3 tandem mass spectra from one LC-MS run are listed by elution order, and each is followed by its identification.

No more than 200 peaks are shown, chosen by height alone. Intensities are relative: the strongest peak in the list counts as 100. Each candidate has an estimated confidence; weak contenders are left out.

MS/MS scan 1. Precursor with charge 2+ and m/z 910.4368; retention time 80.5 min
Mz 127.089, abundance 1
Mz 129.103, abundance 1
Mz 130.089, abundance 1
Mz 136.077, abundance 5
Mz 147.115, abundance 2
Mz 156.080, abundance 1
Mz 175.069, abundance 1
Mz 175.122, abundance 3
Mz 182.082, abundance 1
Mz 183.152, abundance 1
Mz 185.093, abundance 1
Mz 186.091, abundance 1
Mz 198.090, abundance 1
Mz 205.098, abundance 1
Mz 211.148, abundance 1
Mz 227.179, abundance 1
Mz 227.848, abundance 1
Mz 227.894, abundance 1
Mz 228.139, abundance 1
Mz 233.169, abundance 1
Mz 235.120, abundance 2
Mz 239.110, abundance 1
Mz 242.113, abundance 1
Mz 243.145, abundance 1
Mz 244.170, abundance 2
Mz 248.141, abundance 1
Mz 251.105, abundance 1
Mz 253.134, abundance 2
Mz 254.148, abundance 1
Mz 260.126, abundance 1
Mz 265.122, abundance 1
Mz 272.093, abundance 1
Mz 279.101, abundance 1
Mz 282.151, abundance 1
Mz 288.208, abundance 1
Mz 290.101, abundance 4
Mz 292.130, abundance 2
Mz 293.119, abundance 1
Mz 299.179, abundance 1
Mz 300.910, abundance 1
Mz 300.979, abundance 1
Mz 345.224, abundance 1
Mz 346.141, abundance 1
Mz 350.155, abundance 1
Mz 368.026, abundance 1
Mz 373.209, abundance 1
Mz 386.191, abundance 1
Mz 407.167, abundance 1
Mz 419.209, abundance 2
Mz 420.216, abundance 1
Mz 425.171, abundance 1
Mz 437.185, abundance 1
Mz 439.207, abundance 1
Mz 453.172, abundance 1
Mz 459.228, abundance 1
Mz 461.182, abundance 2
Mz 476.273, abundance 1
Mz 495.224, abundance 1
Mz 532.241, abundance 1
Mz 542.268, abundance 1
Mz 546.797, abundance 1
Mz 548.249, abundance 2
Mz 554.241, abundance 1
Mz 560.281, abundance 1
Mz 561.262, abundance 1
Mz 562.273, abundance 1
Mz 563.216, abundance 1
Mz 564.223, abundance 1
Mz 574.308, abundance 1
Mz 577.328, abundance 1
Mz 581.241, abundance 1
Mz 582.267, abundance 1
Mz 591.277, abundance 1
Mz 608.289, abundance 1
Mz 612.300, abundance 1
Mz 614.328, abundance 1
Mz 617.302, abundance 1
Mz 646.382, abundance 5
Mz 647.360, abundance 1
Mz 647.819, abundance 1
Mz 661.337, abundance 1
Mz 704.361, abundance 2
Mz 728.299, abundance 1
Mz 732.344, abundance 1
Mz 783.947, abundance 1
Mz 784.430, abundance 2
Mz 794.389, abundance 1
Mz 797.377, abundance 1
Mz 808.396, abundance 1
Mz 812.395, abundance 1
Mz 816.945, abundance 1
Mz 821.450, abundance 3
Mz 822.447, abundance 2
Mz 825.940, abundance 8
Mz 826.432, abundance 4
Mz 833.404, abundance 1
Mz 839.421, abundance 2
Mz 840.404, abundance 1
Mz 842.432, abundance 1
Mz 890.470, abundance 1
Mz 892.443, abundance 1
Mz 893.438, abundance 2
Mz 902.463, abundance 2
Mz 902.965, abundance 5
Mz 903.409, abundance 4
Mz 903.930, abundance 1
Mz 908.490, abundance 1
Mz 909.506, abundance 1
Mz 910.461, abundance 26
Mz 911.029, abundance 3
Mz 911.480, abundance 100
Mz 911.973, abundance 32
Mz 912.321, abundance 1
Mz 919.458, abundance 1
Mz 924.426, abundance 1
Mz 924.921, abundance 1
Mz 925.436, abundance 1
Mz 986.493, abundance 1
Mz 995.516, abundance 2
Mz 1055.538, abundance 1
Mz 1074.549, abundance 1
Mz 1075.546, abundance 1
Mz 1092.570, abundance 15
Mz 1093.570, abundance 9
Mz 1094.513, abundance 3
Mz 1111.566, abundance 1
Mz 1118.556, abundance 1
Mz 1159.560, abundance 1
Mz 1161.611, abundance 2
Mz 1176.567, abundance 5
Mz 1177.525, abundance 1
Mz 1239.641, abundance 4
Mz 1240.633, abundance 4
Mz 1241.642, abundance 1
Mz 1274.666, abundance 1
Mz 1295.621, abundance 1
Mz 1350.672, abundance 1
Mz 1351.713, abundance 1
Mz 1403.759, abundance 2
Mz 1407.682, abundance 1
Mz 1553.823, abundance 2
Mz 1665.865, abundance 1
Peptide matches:
#1 SSDYQFPSSPFTDTLK | near certain, 99%
Chemical formula: C82H118N18O29
Neutral mass: 1818.859 Da
Order not shown by the fragments: S1-D3, P10-F11, D13-L15
Labelled peaks:
- y1, 147.115
- y4, 476.273
- y5, 577.328
- y7, 821.450
- y8, 908.490
- y9, 995.516
- y10, 1092.570
- y11, 1239.641
- b3, 290.101
- b4, 453.172
- b6, 728.299
- y1-H2O, 129.103
- y1-NH3, 130.089
- y8-H2O, 890.470
- y10-H2O, 1074.549
- y12-NH3, 1350.672
- b3-H2O, 272.093
- b5-H2O, 563.216
- a4, 425.171
- PSSPFT internal, 617.302
- imm Y, 136.077
- b5-H2O 13C, 564.223
- y7 13C, 822.447
- y10-H2O 13C, 1075.546
- y10 13C, 1093.570

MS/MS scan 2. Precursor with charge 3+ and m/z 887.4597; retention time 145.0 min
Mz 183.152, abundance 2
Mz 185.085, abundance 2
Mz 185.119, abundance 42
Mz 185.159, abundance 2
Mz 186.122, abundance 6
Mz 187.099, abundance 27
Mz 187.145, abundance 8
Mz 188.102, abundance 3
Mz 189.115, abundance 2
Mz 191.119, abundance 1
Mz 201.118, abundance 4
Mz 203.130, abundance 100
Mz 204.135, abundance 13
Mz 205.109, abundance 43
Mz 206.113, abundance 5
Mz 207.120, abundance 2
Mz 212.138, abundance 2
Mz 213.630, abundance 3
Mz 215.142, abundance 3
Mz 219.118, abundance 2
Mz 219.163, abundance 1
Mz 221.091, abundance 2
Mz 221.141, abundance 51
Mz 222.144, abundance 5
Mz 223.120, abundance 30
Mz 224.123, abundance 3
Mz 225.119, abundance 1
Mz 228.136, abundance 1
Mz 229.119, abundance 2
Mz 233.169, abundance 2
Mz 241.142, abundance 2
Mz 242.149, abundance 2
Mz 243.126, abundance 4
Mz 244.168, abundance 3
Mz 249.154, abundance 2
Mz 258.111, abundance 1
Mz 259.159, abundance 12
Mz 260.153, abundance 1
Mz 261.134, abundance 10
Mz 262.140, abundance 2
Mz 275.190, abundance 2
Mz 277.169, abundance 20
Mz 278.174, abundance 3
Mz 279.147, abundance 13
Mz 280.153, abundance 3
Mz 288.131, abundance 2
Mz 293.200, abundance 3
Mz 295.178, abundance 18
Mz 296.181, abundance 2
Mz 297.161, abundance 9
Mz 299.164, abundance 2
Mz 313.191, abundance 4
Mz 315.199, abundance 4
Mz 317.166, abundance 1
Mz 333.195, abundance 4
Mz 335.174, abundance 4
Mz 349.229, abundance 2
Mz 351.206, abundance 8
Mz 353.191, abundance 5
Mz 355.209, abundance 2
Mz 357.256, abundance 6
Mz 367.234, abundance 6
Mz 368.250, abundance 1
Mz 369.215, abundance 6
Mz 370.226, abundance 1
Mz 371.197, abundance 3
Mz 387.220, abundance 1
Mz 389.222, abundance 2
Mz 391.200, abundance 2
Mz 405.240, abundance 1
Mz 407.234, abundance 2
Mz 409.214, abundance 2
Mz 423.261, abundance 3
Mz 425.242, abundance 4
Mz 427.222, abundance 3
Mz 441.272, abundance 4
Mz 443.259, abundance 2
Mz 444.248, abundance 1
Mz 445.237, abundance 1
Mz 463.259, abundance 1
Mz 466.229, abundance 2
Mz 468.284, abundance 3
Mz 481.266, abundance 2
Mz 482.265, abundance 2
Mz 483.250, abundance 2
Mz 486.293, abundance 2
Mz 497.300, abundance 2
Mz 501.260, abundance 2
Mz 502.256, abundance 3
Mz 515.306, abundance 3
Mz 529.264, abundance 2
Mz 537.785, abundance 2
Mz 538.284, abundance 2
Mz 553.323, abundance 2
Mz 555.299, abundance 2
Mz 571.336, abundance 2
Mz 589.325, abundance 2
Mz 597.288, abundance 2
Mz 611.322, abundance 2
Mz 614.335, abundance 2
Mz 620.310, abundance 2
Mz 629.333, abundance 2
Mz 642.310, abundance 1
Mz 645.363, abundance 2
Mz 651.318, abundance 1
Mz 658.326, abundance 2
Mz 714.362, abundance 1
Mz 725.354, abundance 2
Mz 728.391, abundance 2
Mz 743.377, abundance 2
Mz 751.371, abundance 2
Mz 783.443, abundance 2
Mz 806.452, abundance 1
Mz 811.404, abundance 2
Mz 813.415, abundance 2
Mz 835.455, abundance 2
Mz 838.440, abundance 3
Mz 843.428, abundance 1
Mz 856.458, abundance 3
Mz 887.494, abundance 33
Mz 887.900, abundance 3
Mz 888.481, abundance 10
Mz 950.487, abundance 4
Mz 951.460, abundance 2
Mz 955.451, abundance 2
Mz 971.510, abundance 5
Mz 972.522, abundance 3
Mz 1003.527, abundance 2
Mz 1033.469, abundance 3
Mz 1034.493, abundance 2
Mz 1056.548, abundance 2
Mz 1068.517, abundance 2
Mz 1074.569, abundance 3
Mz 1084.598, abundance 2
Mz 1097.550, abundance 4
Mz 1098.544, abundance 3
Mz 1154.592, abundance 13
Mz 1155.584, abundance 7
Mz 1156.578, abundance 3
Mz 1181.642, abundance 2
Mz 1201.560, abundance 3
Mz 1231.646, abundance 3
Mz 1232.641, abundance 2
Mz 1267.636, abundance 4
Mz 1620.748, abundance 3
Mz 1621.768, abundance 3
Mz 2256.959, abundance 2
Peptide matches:
#1 TINGEDILFAMSTLGFDSYVEPLK | very likely, 90%
Chemical formula: C121H186N26O39S
Neutral mass: 2659.357 Da
Order not shown by the fragments: T1-I2, N3-L8, M11-T13, S18-V20, P22-K24
Labelled peaks:
- y3, 357.256
- y4, 486.293
- y7, 835.455
- y8, 950.487
- y9, 1097.550
- y10, 1154.592
- y11, 1267.636
- b2, 215.142
- b8, 856.458
- b9, 1003.527
- b10, 1074.569
- y4-H2O, 468.284
- b7-H2O, 725.354
- b8-H2O, 838.440
- b10-H2O, 1056.548
- a2, 187.145
- y9 13C, 1098.544

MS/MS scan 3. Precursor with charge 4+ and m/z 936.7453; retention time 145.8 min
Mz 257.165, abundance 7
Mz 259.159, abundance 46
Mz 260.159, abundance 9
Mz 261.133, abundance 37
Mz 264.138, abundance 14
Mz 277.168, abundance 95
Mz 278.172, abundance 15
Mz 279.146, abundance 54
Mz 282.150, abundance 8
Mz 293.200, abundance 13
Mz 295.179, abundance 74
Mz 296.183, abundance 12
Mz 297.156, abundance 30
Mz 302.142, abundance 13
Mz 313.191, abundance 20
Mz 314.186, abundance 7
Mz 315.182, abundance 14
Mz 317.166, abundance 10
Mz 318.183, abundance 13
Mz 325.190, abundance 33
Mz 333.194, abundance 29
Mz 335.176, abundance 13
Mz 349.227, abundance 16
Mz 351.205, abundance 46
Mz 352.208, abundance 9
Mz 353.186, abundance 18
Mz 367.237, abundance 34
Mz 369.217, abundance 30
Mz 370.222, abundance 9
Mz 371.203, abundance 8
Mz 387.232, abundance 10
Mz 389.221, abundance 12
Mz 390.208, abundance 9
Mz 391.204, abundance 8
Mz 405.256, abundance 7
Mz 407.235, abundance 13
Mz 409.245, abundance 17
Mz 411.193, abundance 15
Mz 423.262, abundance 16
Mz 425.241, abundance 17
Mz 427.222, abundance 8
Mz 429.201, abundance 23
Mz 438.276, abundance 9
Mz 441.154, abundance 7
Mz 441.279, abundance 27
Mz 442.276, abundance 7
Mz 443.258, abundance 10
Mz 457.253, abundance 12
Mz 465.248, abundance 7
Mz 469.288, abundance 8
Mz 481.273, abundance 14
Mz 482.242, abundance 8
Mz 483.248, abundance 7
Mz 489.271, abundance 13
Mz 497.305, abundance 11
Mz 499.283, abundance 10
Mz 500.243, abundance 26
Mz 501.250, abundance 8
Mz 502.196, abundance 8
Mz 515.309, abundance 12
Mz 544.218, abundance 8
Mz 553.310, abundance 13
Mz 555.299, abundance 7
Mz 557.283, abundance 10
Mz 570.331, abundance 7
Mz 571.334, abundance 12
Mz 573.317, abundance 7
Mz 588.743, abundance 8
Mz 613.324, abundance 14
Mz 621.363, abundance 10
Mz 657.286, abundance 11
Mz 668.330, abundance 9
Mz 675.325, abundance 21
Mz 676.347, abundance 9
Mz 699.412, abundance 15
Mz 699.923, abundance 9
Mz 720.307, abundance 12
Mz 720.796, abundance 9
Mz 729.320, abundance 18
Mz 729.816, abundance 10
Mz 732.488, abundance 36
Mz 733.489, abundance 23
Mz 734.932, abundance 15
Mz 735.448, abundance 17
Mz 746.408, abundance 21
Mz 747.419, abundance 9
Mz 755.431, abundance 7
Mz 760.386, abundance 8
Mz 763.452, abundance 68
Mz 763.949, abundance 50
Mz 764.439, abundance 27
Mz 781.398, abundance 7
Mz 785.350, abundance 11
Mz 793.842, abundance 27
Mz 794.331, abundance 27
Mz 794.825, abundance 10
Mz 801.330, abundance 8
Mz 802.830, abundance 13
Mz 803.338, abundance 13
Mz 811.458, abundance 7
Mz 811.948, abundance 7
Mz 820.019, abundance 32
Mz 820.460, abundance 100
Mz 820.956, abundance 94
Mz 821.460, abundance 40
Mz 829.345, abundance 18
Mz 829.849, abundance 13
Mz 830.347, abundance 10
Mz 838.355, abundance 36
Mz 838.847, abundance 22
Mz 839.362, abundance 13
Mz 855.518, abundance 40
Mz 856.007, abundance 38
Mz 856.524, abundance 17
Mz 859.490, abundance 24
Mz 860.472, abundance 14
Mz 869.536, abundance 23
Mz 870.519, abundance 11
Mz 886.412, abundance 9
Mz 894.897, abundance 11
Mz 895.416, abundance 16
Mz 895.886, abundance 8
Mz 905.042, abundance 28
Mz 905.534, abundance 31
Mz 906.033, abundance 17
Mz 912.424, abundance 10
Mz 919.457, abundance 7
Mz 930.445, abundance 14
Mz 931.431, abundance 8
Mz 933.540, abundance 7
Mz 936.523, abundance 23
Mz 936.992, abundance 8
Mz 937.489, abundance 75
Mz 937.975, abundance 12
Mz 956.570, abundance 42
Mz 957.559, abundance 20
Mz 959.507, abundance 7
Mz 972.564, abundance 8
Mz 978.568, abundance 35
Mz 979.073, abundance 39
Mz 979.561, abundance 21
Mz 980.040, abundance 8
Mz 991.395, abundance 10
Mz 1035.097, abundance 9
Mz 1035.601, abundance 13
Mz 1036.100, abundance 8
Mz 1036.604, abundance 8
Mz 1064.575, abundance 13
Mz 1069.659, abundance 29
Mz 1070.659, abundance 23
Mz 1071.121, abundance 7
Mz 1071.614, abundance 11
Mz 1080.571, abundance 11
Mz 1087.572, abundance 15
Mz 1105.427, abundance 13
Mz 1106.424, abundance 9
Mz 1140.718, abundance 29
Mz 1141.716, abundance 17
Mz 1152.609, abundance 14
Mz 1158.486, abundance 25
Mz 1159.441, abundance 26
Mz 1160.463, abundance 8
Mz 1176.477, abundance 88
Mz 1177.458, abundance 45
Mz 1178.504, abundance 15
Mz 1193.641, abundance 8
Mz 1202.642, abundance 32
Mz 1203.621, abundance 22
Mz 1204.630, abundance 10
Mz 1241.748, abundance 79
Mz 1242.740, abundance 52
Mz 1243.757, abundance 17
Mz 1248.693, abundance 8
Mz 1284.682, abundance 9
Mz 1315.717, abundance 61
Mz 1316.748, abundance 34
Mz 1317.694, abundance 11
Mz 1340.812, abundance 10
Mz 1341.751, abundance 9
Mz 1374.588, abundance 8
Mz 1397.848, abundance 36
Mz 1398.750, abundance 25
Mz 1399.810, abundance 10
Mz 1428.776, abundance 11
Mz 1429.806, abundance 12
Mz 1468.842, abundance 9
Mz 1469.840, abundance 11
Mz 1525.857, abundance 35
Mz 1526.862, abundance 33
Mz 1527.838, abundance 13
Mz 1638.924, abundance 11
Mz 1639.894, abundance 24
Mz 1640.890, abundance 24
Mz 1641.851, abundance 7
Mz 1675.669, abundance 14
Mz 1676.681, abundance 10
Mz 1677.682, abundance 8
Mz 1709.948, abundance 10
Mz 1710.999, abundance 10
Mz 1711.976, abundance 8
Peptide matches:
#1 MDGGSGGLGSGDNAPTTEALFVALGAGVTALSHPLLYVK | very likely, 90%
Chemical formula: C165H263N43O54S
Neutral mass: 3742.952 Da
Order not shown by the fragments: M1-G6, G7-D12, P15-T16, T17-A19, A23-L24, T29-A30, H33-L36, Y37-K39
Labelled peaks:
- y3, 409.245
- y7, 869.536
- y8, 956.570
- y9, 1069.659
- y11, 1241.748
- y11^2, 621.363
- y12, 1340.812
- y13, 1397.848
- y13^2, 699.412
- y14, 1468.842
- y14^2, 734.932
- y15, 1525.857
- y15^2, 763.452
- y17^2, 855.518
- y18^2, 905.042
- y19^2, 978.568
- y20^2, 1035.097
- y33^3, 1080.571
- b12, 991.395
- b13, 1105.427
- b14, 1176.477
- b16, 1374.588
- b19, 1675.669
- y16-NH3^2, 811.458
- y34-H2O^2, 1639.894
- b10-H2O, 801.330
- b14-NH3, 1159.441
- ALGA internal, 313.191
- FVA internal, 318.183
- PTTE internal, 429.201
- PTTEAL internal, 613.324
- y15^2 13C, 763.949
- y19^2 13C, 979.073
- y20^2 13C, 1035.601
- y20^2 13C2, 1036.100
- y20^2 13C3, 1036.604
- y9 13C, 1070.659
- b13 13C, 1106.424
- y14 13C, 1469.840
- y15 13C, 1526.862
- b19 13C, 1676.681
- b19 13C2, 1677.682

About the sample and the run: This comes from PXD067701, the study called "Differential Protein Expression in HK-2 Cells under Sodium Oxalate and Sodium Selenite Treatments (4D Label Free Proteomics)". Source species: Homo sapiens. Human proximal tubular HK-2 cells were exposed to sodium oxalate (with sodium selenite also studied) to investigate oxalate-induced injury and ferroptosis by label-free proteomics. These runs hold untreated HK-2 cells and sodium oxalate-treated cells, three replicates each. Recorded for this sample: strain: HK-2; material: cells. The digest was prepared with trypsin. Data were collected with HCD fragmentation on Q Exactive.